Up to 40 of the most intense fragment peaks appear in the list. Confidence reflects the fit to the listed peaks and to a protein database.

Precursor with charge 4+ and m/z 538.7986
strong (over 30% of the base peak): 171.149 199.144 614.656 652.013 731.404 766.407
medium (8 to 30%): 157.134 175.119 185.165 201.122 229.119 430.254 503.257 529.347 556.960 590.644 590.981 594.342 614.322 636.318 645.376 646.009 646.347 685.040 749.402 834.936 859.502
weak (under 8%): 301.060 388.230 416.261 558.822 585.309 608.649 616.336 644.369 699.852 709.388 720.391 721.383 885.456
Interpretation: VVLATHNETATGVKSDIAAVR (prob. 99%)
Elemental formula: C92H158N28O31; Calculated mass: 2151.1648 Da; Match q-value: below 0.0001; Source protein: L-aspartate--glyoxylate aminotransferase (bhcA, A1B8Z3); Protein positions: 135-155; Taxon: Paracoccus denitrificans; Neutral mass: 2151.165 Da
Annotation: 171.149: a2, 175.119: y1, 199.144: b2, 201.122: DI-28 internal, 229.119: DI internal, 416.261: y4, 430.254: y8^2+, 529.347: y5, 556.960: y16^3+, 558.822: y11^2+, 590.644: y17^3+, 590.981: y17^3+ M+1, 594.342: y12^2+, 614.322: y18^3+, 614.656: y18^3+ M+1, 644.369: y6, 652.013: y19^3+, 685.040: y20^3+, 709.388: y14^2+, 731.404: y7, 766.407: y15^2+, 834.936: y16^2+, 859.502: y8, 885.456: y17^2+

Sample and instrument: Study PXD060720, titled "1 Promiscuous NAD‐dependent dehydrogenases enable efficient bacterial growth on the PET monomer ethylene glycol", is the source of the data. Sample organism: Paracoccus denitrificans SD1. Recorded for this sample: material: cells. Protease for the digest: trypsin. Spectra were acquired by HCD fragmentation; the instrument was Orbitrap Exploris 480.